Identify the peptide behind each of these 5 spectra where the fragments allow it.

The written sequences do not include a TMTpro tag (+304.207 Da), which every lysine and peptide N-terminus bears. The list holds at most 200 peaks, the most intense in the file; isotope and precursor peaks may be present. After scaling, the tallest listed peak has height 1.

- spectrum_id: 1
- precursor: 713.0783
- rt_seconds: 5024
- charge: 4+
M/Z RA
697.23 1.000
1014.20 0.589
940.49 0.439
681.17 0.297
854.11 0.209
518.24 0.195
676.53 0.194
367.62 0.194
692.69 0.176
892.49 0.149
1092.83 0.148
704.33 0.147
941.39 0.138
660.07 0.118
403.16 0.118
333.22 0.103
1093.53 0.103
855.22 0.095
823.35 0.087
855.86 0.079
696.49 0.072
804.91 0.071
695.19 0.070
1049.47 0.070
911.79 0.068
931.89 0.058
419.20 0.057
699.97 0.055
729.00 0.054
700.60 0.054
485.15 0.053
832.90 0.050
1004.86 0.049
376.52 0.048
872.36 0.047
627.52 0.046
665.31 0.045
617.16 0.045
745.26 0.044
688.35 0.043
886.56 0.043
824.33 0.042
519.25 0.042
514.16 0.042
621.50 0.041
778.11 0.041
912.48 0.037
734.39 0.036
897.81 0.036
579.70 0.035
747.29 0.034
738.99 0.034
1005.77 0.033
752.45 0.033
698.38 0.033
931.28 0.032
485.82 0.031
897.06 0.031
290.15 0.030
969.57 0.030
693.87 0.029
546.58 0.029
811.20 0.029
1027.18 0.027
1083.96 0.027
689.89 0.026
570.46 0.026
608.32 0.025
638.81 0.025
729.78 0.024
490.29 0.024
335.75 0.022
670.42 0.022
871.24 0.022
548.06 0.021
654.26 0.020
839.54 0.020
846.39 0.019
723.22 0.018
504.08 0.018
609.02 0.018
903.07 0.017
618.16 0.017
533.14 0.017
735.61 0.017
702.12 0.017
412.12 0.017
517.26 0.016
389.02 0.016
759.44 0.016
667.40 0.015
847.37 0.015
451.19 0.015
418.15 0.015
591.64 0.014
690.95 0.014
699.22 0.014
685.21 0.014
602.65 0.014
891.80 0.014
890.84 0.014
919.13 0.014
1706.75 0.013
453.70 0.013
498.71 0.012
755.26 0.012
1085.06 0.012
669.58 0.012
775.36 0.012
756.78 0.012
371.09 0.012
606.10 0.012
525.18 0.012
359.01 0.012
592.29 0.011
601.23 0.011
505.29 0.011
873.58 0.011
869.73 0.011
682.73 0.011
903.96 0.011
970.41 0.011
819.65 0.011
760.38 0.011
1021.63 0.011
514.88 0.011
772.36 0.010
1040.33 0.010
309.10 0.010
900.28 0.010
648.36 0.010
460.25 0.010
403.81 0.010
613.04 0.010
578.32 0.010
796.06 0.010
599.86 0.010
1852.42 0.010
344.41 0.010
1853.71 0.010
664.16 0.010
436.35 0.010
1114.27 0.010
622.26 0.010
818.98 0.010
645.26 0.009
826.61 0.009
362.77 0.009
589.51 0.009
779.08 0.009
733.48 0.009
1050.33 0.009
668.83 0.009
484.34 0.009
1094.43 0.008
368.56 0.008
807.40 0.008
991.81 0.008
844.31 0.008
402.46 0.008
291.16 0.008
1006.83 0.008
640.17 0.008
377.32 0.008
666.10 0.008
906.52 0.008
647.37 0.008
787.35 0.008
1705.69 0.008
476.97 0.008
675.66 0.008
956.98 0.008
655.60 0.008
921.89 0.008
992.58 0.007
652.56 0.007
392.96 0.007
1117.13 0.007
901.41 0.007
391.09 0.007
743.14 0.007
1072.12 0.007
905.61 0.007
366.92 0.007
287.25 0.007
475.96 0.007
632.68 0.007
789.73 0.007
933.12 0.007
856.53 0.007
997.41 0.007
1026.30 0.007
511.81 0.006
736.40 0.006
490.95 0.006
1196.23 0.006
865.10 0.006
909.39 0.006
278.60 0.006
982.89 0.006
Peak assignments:
290.15 y2
617.16 y5
688.35 y6
872.36 y8
969.57 y9
747.29 y14(2+)
804.91 y15(2+)
911.79 y17(2+)
940.49 y18(2+)
1014.20 y19(2+)
1049.47 y20(2+)
1092.83 y21(2+)
518.24 b2
665.31 b3
333.22 b3(2+)
752.45 b4
823.35 b5
734.39 b4-H2O
490.29 a2
519.25 b2 iso1
618.16 y5 iso1
824.33 b5 iso1
970.41 y9 iso1
Putative peptide: NVM(ox)SAFGLTDDQVSGPPSAPTEDR with a calcium ion in place of two protons (+37.947 Da) (unlocalised) (very likely, 90%)
Protein: TFG protein (Tfg, Q9Z1A1)
Position in protein: 181-204

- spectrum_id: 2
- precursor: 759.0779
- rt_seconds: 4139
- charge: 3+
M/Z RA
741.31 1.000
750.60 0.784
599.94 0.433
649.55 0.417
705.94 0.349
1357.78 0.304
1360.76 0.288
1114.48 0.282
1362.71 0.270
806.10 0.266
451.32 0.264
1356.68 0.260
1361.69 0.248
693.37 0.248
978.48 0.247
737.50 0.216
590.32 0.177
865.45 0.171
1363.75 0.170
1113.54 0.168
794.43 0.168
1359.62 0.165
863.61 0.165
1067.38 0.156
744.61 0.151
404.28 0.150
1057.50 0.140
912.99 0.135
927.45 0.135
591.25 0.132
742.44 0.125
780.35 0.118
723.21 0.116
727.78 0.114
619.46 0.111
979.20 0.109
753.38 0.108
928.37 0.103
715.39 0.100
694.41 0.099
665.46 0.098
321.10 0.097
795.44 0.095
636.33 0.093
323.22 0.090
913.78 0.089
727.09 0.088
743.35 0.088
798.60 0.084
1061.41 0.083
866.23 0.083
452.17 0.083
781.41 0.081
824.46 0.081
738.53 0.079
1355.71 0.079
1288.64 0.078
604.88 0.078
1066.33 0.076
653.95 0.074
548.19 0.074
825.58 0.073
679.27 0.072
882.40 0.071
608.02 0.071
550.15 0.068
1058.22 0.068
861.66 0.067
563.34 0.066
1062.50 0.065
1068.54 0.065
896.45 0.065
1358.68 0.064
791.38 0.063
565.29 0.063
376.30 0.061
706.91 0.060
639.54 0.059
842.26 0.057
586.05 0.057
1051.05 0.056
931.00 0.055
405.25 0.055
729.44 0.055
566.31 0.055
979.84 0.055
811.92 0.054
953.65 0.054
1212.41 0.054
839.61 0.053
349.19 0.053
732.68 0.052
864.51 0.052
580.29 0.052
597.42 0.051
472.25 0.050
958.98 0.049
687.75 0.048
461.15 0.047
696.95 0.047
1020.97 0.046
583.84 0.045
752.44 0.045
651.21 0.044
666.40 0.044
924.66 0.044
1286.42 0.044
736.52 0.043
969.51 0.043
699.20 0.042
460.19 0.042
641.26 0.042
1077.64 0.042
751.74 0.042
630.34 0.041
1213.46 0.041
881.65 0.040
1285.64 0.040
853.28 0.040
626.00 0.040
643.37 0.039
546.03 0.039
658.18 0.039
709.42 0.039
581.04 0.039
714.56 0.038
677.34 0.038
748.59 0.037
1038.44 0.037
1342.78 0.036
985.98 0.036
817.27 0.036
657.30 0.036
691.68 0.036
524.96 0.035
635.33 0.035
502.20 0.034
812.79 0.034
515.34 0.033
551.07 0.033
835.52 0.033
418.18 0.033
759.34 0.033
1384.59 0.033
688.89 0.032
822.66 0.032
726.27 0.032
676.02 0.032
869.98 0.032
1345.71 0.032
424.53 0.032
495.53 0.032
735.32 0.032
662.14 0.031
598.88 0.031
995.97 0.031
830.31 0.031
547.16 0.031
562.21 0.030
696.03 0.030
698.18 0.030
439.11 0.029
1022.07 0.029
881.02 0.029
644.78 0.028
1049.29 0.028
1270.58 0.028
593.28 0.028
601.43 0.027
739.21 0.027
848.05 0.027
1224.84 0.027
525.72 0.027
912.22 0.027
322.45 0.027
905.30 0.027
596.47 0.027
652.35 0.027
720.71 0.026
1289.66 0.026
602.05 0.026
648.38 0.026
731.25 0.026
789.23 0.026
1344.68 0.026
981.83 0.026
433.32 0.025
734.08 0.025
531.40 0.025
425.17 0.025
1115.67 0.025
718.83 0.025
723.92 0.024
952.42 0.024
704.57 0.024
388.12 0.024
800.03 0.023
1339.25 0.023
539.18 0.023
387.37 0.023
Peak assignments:
451.32 y1
665.46 y3
794.43 y4
865.45 y5
978.48 y6
1077.64 y7
1356.68 y10
791.38 b4
1061.41 b8
599.94 b9(2+)
649.55 b10(2+)
705.94 b11(2+)
741.31 b12(2+)
806.10 b13(2+)
863.61 b14(2+)
912.99 b15(2+)
753.38 precursor-H2O(3+)
452.17 y1 iso1
666.40 y3 iso1
795.44 y4 iso1
1062.50 b8 iso1
Putative peptide: NEQN(deam)GAAAHVIAEDVK (likely, 75%); NEQ(deam)NGAAAHVIAEDVK (long shot, 20%)
Positional isomers that this scan does not fully resolve.
Protein: DNA-directed RNA polymerase II subunit RPB1 (Polr2a, P08775)
Position in protein: 293-308

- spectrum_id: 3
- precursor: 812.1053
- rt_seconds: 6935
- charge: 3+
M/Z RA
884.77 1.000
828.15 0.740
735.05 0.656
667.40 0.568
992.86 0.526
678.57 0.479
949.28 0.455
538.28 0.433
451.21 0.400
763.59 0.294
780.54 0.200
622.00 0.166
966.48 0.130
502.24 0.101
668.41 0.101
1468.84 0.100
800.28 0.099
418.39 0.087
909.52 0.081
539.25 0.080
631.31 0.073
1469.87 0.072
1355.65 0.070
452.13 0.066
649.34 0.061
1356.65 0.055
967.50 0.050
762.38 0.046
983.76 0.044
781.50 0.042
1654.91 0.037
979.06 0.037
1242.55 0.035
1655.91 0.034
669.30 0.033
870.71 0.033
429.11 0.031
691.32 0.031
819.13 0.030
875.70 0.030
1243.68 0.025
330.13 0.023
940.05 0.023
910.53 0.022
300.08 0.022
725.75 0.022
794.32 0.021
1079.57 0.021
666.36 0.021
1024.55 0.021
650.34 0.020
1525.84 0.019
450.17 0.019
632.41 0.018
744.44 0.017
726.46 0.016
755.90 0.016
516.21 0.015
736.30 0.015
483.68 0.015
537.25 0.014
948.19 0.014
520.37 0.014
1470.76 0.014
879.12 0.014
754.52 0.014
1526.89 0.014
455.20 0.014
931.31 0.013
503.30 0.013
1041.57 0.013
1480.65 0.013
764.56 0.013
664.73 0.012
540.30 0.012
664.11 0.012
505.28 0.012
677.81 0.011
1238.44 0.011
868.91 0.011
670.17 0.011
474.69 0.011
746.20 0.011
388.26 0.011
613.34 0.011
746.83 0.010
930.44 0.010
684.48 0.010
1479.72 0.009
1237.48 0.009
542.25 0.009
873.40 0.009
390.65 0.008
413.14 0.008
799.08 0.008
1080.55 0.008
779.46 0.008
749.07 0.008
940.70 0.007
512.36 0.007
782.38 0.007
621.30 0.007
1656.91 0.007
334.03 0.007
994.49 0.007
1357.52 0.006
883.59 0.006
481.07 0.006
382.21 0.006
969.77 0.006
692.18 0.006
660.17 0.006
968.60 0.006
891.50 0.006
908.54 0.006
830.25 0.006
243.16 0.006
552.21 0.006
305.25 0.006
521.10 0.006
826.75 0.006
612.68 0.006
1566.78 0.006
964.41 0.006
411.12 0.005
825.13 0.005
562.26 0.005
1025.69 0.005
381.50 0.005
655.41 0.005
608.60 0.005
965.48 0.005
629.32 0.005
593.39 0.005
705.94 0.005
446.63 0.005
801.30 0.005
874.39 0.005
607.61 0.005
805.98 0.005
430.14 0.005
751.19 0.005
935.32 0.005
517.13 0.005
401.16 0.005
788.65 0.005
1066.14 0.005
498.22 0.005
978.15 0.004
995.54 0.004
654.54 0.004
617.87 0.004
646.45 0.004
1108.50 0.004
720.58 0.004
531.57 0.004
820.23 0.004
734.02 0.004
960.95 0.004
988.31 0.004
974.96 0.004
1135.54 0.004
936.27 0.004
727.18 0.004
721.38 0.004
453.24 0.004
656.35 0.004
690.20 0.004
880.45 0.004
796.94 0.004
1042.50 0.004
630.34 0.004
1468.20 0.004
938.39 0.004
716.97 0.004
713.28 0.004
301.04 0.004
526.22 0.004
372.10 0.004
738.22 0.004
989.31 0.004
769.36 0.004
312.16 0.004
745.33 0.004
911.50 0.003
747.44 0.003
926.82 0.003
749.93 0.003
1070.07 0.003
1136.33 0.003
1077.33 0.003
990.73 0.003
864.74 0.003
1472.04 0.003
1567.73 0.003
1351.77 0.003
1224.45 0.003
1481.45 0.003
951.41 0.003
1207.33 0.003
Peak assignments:
451.21 y1
538.28 y2
667.40 y3
780.54 y4
966.48 y6
1079.57 y7
418.39 b1
691.32 b4
1024.55 b7
1242.55 b8
622.00 b8(2+)
1355.65 b9
678.57 b9(2+)
1468.84 b10
735.05 b10(2+)
828.15 b12(2+)
884.77 b13(2+)
949.28 b14(2+)
992.86 b15(2+)
649.34 y3-H2O
819.13 b12-H2O(2+)
875.70 b13-H2O(2+)
940.05 b14-H2O(2+)
763.59 y10(2+) or b11(2+)
909.52 y5 or b6
452.13 y1 iso1
539.25 y2 iso1
650.34 y3-H2O iso1
668.41 y3 iso1
692.18 b4 iso1
781.50 y4 iso1
967.50 y6 iso1
1025.69 b7 iso1
1080.55 y7 iso1
1243.68 b8 iso1
1356.65 b9 iso1
1469.87 b10 iso1
Putative peptide: LSGEAFDW(diox)LLGEIESK (very likely, 90%)
Mods: dioxidation on W8
Theoretical neutral mass: 2433.2925 Da
Precursor error: +0.7 ppm
Protein: DNA-directed RNA polymerase II subunit RPB1 (Polr2a, P08775)
Position in protein: 1060-1075

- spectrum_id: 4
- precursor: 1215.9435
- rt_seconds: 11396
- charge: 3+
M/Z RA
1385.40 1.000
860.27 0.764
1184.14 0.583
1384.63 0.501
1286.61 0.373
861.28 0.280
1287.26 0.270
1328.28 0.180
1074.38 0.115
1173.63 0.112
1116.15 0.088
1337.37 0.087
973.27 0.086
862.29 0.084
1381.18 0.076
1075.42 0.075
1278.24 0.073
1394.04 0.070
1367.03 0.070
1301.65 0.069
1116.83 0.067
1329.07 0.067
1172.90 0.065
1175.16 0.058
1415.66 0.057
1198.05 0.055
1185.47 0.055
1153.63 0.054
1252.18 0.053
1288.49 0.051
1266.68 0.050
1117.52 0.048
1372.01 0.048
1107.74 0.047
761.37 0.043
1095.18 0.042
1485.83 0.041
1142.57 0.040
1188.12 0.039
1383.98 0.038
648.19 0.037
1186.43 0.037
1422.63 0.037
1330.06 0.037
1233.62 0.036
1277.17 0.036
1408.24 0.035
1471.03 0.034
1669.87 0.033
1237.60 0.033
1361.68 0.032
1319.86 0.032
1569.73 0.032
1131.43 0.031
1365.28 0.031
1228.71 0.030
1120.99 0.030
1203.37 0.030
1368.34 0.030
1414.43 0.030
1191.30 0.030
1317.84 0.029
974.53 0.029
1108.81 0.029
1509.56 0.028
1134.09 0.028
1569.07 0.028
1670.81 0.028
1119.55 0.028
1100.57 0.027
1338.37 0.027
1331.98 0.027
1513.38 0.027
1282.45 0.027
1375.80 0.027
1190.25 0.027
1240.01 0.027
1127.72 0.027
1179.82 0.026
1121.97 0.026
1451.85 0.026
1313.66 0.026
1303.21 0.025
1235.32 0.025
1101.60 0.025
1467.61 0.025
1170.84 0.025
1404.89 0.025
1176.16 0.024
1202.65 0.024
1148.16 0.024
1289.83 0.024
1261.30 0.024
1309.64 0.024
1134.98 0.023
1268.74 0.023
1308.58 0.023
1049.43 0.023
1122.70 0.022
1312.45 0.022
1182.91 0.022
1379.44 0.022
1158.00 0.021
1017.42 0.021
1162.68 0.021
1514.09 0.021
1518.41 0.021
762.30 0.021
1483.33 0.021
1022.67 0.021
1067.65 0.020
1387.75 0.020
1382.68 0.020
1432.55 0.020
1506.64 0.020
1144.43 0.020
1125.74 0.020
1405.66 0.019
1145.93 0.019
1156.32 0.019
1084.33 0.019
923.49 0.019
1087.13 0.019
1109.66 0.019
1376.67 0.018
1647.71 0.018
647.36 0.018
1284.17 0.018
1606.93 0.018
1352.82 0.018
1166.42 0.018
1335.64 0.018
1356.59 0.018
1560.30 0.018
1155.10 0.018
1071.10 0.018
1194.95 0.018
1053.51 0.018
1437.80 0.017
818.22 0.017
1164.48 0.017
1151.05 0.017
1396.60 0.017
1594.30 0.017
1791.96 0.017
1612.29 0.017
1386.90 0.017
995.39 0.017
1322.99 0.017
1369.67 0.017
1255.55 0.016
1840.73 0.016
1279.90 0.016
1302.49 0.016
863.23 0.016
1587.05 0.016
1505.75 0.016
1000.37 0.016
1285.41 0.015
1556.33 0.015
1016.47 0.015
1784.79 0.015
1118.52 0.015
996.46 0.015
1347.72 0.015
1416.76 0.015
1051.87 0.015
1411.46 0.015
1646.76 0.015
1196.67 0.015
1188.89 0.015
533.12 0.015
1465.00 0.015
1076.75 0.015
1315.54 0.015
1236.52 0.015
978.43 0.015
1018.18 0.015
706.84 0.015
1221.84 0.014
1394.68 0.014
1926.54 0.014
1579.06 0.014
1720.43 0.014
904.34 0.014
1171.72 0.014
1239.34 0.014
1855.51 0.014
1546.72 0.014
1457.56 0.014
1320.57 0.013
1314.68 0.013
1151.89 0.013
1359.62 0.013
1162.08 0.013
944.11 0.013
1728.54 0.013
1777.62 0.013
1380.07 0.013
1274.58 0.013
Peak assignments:
648.19 y5
860.27 y7
973.27 y8
1074.38 y9
1301.65 y11
1131.43 b8
1286.61 b22(2+)
1337.37 b23(2+)
1328.28 b23-H2O(2+)
1384.63 b24-H2O(2+)
861.28 y7 iso1
1075.42 y9 iso1
1302.49 y11 iso1
Putative peptide: INSSPNVN(deam)TTASGVEDLNIIQVTIPDDDNER (toss-up, 40%); IN(deam)SSPNVNTTASGVEDLNIIQVTIPDDDNER (long shot, 15%); INSSPN(deam)VNTTASGVEDLNIIQVTIPDDDNER (long shot, 15%); INSSPNVNTTASGVEDLN(deam)IIQVTIPDDDNER (long shot, 5%)
Positional isomers that this scan does not fully resolve.

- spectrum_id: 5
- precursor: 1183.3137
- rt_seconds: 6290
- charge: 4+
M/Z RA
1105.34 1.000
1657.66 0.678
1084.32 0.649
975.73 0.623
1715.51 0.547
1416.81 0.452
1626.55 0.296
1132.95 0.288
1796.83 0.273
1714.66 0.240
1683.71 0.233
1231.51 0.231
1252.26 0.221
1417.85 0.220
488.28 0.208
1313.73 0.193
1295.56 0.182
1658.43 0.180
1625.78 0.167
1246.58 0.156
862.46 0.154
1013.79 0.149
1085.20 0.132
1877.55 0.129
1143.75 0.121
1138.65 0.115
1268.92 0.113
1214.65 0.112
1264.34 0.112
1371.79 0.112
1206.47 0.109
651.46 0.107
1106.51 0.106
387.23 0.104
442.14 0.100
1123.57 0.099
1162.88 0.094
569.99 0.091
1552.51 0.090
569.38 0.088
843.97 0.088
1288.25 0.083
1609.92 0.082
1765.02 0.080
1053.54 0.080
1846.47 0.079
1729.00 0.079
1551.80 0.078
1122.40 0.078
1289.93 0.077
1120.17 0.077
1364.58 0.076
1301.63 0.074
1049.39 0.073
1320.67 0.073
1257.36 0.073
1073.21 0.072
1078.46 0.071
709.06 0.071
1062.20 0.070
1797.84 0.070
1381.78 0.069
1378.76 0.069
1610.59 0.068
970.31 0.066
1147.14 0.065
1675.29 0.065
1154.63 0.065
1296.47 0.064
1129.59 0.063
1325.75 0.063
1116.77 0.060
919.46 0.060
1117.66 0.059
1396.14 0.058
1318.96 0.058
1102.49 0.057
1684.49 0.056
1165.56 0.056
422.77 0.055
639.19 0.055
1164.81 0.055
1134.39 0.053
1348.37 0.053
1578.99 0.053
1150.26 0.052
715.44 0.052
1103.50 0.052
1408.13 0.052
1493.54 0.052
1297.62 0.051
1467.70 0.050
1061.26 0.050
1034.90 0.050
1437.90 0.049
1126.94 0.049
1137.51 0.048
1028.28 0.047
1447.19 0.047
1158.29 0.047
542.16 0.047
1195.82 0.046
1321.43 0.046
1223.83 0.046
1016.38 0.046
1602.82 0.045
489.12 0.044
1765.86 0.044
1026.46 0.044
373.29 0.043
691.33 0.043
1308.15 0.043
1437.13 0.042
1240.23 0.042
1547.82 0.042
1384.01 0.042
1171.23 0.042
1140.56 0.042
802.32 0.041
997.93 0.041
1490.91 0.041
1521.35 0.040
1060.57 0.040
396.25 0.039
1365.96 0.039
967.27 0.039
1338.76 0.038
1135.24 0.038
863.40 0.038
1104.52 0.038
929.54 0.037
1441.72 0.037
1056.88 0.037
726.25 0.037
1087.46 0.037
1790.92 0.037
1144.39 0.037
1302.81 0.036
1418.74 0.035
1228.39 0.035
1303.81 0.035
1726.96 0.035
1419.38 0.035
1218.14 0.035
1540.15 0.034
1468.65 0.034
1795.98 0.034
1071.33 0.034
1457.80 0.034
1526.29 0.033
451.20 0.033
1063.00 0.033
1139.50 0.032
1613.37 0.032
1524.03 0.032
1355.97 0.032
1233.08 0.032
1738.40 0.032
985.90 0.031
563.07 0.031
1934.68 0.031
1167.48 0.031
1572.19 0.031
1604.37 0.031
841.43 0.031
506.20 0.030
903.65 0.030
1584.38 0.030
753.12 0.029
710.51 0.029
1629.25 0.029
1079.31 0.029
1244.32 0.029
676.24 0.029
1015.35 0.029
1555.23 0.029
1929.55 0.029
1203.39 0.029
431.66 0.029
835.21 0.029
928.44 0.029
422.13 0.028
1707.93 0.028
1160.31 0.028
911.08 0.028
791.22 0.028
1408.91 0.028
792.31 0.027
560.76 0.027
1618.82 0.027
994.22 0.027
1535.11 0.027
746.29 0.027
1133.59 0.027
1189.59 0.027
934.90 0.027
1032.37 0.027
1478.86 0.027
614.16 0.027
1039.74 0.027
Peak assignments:
1246.58 y20(2+)
1552.51 y26(2+)
1657.66 y28(2+)
1715.51 y29(2+)
1796.83 y30(2+)
862.46 b6
975.73 b7
1138.65 b8
569.99 b8(2+)
651.46 b9(2+)
1416.81 b10
1268.92 b21-H2O(2+)
863.40 b6 iso1
1139.50 b8 iso1
1417.85 b10 iso1
Putative peptide: VTANTAIYYDPNPQSTVVAEDQEWVNVYYEM(ox)PDFDVAR (long shot, 25%); VTANTAIYYDPNPQSTVVAEDQEW(ox)VNVYYEMPDFDVAR (long shot, 15%)
Positional isomers that this scan does not fully resolve.

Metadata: organism=Mus musculus. The study asks how acute loss of H3K4me3, induced by auxin-triggered degradation of the SET1/COMPASS subunit DPY30 in mouse embryonic stem cells, affects RNA polymerase II transcription. In this dataset the RNA polymerase II interactome is compared between DMSO-treated (0 h) and auxin-treated (8 h) DPY30-mAID cells, using RNA polymerase II and IgG immunoprecipitations quantified together by TMTpro multiplexing. Cell lysates immunoprecipitated with anti-RNAPII (8WG16) or IgG, on-bead trypsin/LysC digestion, TMTpro labelling, pooled, high-pH reversed-phase fractionation into 4 fractions plus unfractionated; nanoAcquity LC on Orbitrap Fusion Lumos. Recorded for this sample: strain: E14 embryonic stem cells, DPY30-mAID; material: cells; extract: immunoprecipitate; mixed conditions: vehicle (DMSO) 0 h and auxin 8 h; anti-RNA polymerase II and IgG control pull-downs. Peptides were produced with trypsin as the protease. How were the spectra acquired? On Orbitrap Fusion Lumos, using CID. Fragments were measured at unit resolution, so match them within 0.5 m/z.